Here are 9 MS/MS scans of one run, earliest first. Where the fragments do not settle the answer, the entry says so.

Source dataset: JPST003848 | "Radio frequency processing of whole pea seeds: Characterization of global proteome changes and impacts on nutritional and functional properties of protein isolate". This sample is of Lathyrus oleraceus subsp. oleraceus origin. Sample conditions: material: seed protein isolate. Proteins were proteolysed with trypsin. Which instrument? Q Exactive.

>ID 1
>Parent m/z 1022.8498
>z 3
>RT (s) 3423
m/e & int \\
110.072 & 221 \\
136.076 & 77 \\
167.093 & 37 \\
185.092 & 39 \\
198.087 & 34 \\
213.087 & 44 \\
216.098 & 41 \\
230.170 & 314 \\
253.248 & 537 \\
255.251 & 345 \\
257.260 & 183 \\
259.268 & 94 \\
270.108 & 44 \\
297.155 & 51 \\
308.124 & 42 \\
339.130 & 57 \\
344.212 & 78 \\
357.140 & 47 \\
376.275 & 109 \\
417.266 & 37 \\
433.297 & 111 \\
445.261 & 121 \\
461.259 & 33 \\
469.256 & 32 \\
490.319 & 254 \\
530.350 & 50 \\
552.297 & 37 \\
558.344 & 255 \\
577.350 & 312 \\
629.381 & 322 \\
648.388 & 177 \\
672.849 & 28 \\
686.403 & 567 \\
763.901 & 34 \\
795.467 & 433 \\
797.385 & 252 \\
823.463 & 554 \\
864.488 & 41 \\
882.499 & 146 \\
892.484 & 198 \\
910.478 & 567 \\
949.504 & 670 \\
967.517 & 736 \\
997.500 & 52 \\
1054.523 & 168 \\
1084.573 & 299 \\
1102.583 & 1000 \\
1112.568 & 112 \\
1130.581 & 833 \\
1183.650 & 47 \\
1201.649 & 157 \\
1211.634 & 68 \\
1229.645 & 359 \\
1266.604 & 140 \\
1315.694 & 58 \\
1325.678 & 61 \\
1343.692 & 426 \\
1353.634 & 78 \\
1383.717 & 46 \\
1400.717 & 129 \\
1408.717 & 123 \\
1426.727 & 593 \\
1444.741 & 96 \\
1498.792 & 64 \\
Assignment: [+229.1629]-NTLAGHSGYVNTVAVSPDGSLC[+45.9877]ASGGK[+229.1629] - 90%
Peak identities: {"y1": 376.275, "y2": 433.297, "y3": 490.319, "y4": 577.350, "y5": 648.388, "y6": 797.385, "y8": 997.500, "y9": 1054.523, "y11": 1266.604, "y12": 1353.634, "b1": 344.212, "b2": 445.261, "b3": 558.344, "b4": 629.381, "b5": 686.403, "b6": 823.463, "b8": 967.517, "b9": 1130.581, "b10": 1229.645, "b11": 1343.692, "b12": 1444.741, "b17²⁺": 949.504, "b7-H2O": 892.484, "b9-H2O": 1112.568, "b10-H2O": 1211.634, "b11-H2O": 1325.678, "b12-H2O": 1426.727, "a2": 417.266, "a3": 530.350, "a6": 795.467, "a9": 1102.583, "a10": 1201.649, "a11": 1315.694, "internal SP": 185.092, "internal NT-H2O": 198.087, "internal PD": 213.087, "internal NT": 216.098, "internal PDG": 270.108, "internal SGY": 308.124, "internal SPDG": 357.140, "imm(H)": 110.072, "imm(Y)": 136.076, "whole tag": 230.170}

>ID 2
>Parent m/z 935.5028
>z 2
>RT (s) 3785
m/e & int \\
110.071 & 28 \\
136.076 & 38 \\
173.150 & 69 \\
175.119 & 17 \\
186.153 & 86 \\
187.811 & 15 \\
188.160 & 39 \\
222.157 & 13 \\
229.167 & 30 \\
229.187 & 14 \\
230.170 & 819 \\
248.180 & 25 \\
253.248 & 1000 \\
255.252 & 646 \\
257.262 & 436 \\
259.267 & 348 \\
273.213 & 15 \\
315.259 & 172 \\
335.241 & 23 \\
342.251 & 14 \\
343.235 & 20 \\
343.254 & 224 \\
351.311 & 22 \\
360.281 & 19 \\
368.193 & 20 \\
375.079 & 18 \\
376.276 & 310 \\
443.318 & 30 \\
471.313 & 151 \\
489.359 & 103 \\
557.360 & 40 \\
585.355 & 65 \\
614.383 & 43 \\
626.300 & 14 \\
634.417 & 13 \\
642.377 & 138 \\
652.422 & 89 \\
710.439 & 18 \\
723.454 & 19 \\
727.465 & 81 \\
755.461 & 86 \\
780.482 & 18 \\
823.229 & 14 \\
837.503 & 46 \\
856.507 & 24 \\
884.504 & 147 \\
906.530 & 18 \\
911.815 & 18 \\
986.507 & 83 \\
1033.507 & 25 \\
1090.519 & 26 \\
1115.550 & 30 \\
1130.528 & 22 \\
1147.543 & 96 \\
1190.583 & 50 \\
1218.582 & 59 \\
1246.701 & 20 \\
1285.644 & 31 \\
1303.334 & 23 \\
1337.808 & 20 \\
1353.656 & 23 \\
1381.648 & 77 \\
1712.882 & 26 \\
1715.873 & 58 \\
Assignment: [+229.1629]-LQNGLEC[+45.9877]GGAYIK[+229.1629] - 90%
Peak identities: {"y1": 376.276, "y2": 489.359, "y3": 652.422, "y4": 723.454, "y5": 780.482, "y6": 837.503, "y7": 986.507, "y8": 1115.550, "y10": 1285.644, "b1": 343.254, "b2": 471.313, "b3": 585.355, "b4": 642.377, "b5": 755.461, "b6": 884.504, "b7": 1033.507, "b8": 1090.519, "b9": 1147.543, "b10": 1218.582, "b11": 1381.648, "y3-H2O": 634.417, "a1": 315.259, "a2": 443.318, "a3": 557.360, "a4": 614.383, "a5": 727.465, "a6": 856.507, "a10": 1190.583, "a11": 1353.656, "imm(Y)": 136.076, "whole tag": 230.170}

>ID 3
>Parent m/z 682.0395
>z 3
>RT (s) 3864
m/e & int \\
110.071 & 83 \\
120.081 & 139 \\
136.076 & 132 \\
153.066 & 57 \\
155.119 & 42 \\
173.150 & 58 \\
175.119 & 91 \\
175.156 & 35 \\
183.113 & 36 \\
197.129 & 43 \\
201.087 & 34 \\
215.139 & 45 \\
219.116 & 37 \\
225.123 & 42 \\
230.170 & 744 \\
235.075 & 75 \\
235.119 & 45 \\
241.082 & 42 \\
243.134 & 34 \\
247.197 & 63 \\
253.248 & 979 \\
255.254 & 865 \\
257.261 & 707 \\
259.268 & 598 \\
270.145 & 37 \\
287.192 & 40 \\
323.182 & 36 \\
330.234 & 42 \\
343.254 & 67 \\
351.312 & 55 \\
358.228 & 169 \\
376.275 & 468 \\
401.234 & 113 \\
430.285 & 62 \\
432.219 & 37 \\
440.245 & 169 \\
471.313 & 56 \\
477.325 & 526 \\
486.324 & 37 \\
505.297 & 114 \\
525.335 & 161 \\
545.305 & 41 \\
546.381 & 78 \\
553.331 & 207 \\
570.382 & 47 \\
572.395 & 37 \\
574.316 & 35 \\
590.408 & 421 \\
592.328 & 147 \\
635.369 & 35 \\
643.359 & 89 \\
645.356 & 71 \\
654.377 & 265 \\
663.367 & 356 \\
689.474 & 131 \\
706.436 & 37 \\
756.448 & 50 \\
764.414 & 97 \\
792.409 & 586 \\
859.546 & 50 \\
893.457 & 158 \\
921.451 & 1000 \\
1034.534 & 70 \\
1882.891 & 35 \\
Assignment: [TMT6plex]-QFSAEEISSM[Oxidation]VLTK[TMT6plex] - 99%
Monoisotopic mass: 2043.0964 Da | Precursor mass error: +0.1 ppm | Order not shown by the fragments: S8-M10
Peak identities: {"y1": 376.275, "y2": 477.325, "y3": 590.408, "y4": 689.474, "b1": 358.228, "b2": 505.297, "b3": 592.328, "b4": 663.367, "b5": 792.409, "b6": 921.451, "b7": 1034.534, "y3-H2O": 572.395, "y3-NH3²⁺": 287.192, "y6-CH4SO": 859.546, "y8-H2O²⁺": 553.331, "b3-H2O": 574.316, "b4-H2O": 645.356, "a1": 330.234, "a4": 635.369, "a5": 764.414, "a6": 893.457, "internal LT-H2O": 197.129, "internal AE": 201.087, "internal LT": 215.139, "internal EI-H2O": 225.123, "internal SM[Oxidation]": 235.075, "internal EI": 243.134, "imm(F)": 120.081, "whole tag": 230.170}

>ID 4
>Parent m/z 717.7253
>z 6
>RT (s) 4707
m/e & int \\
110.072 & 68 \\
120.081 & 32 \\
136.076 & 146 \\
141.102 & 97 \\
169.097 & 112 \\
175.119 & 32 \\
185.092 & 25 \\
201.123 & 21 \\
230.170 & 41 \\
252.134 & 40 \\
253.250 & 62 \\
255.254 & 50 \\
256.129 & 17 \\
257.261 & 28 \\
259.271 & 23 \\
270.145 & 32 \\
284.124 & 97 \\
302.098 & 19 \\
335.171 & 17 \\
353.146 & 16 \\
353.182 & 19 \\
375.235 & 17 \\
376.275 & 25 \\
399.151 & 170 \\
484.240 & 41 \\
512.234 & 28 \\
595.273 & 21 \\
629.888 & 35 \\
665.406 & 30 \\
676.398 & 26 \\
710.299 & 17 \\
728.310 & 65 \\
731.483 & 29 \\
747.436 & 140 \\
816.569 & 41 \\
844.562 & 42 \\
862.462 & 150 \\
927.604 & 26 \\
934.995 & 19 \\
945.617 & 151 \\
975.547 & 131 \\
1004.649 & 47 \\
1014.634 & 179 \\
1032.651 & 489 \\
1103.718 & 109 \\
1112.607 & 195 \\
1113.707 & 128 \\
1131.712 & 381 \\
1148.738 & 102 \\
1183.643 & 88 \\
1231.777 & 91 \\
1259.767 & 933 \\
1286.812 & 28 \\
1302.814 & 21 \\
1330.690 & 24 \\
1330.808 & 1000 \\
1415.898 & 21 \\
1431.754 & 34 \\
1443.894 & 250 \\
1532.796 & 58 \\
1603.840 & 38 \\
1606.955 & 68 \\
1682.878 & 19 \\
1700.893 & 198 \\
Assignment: [TMT6plex]-K[TMT6plex]GSITSVQAIYVPADDLTDPAPATTFAHLDATTVLSR - 99%
Monoisotopic mass: 4300.2997 Da | Precursor mass error: +2.0 ppm | Order not shown by the fragments: K1-S3, V12-D19, P20-A21, T25-F26, T32-V34, L35-S36
Peak identities: {"y1": 175.119, "y3": 375.235, "y6": 676.398, "y7": 747.436, "y8": 862.462, "y9": 975.547, "y10": 1112.607, "y11": 1183.643, "y13": 1431.754, "y14": 1532.796, "y15": 1603.840, "y16": 1700.893, "y18²⁺": 934.995, "b3": 731.483, "b4": 844.562, "b5": 945.617, "b6": 1032.651, "b7": 1131.712, "b8": 1259.767, "b9": 1330.808, "b10": 1443.894, "b11": 1606.955, "y16-H2O": 1682.878, "b5-H2O": 927.604, "b6-H2O": 1014.634, "b7-H2O": 1113.707, "a4": 816.569, "a6": 1004.649, "a7": 1103.718, "a8": 1231.777, "a9": 1302.814, "a10": 1415.898, "internal PA-CO": 141.102, "internal PA": 169.097, "internal SI": 201.123, "internal PAT-H2O": 252.134, "internal PAT": 270.145, "internal PAD": 284.124, "internal ADD": 302.098, "internal PADD": 399.151, "internal PADDL": 512.234, "imm(H)": 110.072, "imm(F)": 120.081, "imm(Y)": 136.076, "whole tag": 230.170}

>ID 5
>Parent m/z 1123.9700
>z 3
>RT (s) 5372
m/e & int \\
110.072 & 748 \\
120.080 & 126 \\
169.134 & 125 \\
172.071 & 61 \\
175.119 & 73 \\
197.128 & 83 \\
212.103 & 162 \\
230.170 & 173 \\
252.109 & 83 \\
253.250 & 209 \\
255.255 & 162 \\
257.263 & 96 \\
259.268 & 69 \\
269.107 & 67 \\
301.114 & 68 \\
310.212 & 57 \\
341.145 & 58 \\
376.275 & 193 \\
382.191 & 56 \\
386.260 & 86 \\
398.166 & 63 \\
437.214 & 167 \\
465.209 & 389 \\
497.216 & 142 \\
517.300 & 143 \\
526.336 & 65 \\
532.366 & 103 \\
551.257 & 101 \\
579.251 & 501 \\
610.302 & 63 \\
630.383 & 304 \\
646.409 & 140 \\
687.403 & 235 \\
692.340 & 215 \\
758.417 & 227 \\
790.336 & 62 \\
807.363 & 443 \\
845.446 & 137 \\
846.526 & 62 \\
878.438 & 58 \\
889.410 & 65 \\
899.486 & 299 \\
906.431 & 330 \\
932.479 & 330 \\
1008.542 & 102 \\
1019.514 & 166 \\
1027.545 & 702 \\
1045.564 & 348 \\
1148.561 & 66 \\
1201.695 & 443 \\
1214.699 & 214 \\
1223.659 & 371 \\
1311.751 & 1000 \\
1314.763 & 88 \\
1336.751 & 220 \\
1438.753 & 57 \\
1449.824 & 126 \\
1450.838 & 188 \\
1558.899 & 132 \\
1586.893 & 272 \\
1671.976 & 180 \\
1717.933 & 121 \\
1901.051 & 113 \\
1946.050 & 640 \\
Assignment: [TMT6plex]-GVMLGPDQPVILHMLDIPPAAESLNGVK[TMT6plex] - 90%
Monoisotopic mass: 3368.8606 Da | Precursor mass error: +8.2 ppm | Order not shown by the fragments: G1-V2, P6-D7, P9-V10, L15-D16, P19-E22, S23-L24, G26-V27
Peak identities: {"y1": 376.275, "y3": 532.366, "y4": 646.409, "y6": 846.526, "y10": 1214.699, "y11": 1311.751, "b2": 386.260, "b3": 517.300, "b4": 630.383, "b5": 687.403, "b7": 899.486, "b8": 1027.545, "b10": 1223.659, "b11": 1336.751, "b12": 1449.824, "b13": 1586.893, "b14": 1717.933, "b16": 1946.050, "a13": 1558.899, "internal PV-CO": 169.134, "internal NG": 172.071, "internal PV": 197.128, "internal HM": 269.107, "internal PVI": 310.212, "internal PDQ": 341.145, "internal LHM": 382.191, "internal GPDQ": 398.166, "internal HMLD": 497.216, "imm(H)": 110.072, "whole tag": 230.170, "b12 M+1": 1450.838}

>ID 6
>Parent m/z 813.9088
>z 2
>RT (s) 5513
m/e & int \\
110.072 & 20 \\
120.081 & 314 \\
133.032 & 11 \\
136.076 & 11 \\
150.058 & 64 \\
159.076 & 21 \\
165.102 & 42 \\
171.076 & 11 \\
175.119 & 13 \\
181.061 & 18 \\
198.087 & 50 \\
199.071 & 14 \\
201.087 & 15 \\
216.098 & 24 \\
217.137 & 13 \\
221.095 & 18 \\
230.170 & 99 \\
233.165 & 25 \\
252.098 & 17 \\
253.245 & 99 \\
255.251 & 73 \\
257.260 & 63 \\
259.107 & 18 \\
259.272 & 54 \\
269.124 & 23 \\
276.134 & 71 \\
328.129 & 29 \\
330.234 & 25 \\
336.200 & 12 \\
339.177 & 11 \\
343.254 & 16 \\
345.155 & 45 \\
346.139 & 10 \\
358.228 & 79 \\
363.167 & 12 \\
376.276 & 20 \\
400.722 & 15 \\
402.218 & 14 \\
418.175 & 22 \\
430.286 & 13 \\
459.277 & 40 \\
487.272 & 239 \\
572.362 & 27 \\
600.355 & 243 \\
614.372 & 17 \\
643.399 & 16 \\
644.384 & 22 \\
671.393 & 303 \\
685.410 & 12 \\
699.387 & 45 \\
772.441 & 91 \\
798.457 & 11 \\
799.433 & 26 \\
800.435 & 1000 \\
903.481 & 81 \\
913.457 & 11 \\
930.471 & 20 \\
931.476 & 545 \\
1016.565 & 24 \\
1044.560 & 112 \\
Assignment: [TMT6plex]-QELAEMIFQSAM - 99%
Monoisotopic mass: 1625.7996 Da | Precursor mass error: +2.1 ppm | Order not shown by the fragments: F8-S10
Peak identities: {"y1": 150.058, "y2": 221.095, "b1": 358.228, "b2": 487.272, "b3": 600.355, "b4": 671.393, "b5": 800.435, "b6": 931.476, "b7": 1044.560, "y4-H2O": 418.175, "b6-H2O": 913.457, "a1": 330.234, "a2": 459.277, "a3": 572.362, "a4": 643.399, "a5": 772.441, "a6": 903.481, "a7": 1016.565, "internal SA": 159.076, "internal QS-H2O": 198.087, "internal AE": 201.087, "internal QS": 216.098, "internal FQ": 276.134, "internal FQS-H2O": 345.155, "internal FQS": 363.167, "imm(F)": 120.081, "whole tag": 230.170}

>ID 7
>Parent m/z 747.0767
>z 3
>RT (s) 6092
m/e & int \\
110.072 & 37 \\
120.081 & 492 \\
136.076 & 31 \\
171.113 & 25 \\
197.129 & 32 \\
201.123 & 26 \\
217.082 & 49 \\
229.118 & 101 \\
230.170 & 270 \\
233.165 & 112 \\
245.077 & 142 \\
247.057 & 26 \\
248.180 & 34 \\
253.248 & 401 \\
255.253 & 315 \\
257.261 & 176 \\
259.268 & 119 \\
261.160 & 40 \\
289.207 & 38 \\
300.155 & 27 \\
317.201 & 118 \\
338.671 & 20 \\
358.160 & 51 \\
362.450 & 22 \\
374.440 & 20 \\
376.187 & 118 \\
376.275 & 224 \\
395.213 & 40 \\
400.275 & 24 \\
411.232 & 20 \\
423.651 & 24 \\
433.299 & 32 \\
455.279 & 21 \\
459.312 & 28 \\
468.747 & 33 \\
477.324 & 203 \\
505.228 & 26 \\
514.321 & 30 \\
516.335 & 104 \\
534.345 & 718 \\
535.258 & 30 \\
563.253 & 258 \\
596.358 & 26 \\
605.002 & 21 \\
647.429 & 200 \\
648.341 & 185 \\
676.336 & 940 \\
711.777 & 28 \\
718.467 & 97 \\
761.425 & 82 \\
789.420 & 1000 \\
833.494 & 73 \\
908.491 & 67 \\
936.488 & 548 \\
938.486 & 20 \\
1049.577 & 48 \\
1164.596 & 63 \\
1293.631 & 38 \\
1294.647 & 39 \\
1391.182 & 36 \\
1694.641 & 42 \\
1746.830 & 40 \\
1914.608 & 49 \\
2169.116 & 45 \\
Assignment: [+229.1629]-SPC[+45.9877]IIFIDEIDAIGTK[+229.1629] - 90%
Peak identities: {"y1": 376.275, "y2": 477.324, "y3": 534.345, "y4": 647.429, "y5": 718.467, "y6": 833.494, "b1": 317.201, "b3": 563.253, "b4": 676.336, "b5": 789.420, "b6": 936.488, "b7": 1049.577, "b8": 1164.596, "b9": 1293.631, "y2-H2O": 459.312, "y3-H2O": 516.335, "a1": 289.207, "a3": 535.258, "a4": 648.341, "a5": 761.425, "a6": 908.491, "internal IG": 171.113, "internal ID-CO": 201.123, "internal DE-CO": 217.082, "internal ID": 229.118, "internal IF-CO": 233.165, "internal DE": 245.077, "internal PC[+45.9877]": 247.057, "internal IF": 261.160, "internal IDA": 300.155, "internal IDE": 358.160, "internal FID": 376.187, "internal FIDE": 505.228, "imm(F)": 120.081, "whole tag": 230.170}

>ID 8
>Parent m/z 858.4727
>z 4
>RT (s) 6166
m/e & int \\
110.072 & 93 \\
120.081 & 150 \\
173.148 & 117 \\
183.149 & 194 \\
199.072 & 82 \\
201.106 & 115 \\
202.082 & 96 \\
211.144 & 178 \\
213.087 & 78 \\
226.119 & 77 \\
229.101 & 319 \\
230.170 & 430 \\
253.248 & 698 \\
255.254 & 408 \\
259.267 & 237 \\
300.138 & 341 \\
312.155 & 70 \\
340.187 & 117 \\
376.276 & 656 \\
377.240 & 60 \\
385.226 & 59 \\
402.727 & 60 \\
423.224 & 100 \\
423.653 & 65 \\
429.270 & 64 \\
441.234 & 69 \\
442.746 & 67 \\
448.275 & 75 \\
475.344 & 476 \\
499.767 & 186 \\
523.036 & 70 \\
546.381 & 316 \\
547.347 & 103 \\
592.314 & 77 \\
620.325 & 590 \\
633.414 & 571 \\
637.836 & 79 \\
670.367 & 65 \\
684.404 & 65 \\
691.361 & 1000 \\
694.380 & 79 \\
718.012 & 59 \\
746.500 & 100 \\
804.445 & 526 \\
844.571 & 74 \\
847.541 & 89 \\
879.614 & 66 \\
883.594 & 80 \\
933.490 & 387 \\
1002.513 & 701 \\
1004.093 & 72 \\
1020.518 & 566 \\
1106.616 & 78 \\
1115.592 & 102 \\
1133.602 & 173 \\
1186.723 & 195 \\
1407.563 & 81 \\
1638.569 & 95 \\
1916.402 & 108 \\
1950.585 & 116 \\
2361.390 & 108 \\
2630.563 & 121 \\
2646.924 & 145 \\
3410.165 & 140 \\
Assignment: [TMT6plex]-AFGDALESIPMALAENSGLQPIETLSAVK[TMT6plex] - 98%
Monoisotopic mass: 3429.8471 Da | Precursor mass error: +4.2 ppm | Order not shown by the fragments: A1-F2, G3-D4, P10-Q20, P21-E23
Peak identities: {"y1": 376.276, "y2": 475.344, "y3": 546.381, "y4": 633.414, "y5": 746.500, "y6": 847.541, "y9": 1186.723, "b2": 448.275, "b4": 620.325, "b5": 691.361, "b6": 804.445, "b7": 933.490, "b8": 1020.518, "b9": 1133.602, "b8-H2O": 1002.513, "b9-H2O": 1115.592, "internal IP-CO": 183.149, "internal PM-CO": 201.106, "internal NS": 202.082, "internal IP": 211.144, "internal QP": 226.119, "internal PM": 229.101, "internal PMA": 300.138, "internal PIE": 340.187, "internal PIET": 441.234, "imm(F)": 120.081, "whole tag": 230.170}

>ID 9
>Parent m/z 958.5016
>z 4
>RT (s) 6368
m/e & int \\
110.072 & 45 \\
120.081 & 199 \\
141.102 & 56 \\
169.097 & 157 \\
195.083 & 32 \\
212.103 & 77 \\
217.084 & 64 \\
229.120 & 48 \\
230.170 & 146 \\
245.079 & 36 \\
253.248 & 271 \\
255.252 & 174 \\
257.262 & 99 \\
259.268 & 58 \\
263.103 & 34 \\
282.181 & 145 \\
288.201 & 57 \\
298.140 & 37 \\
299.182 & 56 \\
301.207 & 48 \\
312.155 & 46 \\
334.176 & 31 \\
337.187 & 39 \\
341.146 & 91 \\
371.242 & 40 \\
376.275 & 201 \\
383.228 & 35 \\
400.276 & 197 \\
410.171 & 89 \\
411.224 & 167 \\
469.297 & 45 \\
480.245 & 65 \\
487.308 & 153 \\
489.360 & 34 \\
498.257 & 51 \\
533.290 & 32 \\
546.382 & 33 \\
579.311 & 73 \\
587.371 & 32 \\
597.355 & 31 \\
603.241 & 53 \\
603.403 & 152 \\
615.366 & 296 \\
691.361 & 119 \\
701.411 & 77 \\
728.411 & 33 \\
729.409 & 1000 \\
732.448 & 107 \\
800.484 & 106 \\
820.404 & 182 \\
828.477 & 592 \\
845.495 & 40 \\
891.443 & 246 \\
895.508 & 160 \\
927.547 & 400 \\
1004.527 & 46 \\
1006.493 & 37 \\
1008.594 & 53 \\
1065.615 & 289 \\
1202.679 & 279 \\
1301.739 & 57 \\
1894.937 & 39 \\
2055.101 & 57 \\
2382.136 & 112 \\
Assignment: [TMT6plex]-QAFDEAISELDTLNEESYK[TMT6plex]DSTLIMQLLR - 60%
Peak identities: {"y2": 288.201, "y15": 2055.101, "b4": 691.361, "b5": 820.404, "b6": 891.443, "b7": 1004.527, "imm(F)": 120.081, "whole tag": 230.170}
Further peaks fit a co-eluting peptide: [TMT6plex]-AVSQNVVPALESVFFDLNFTPNEFDSFDEVHGLYEGGIK[TMT6plex], charge 5, m/z 958.69; its peaks: y1 376.275, b2 400.276, b3 487.308, y2 489.360, y3 546.382, y4 603.403, b4 615.366, b5 729.409, y5 732.448, b6 828.477, y6 895.508, b7 927.547, y7 1008.594, y8 1065.615, y9 1202.679, y10 1301.739, y15 1894.937, y19 2382.136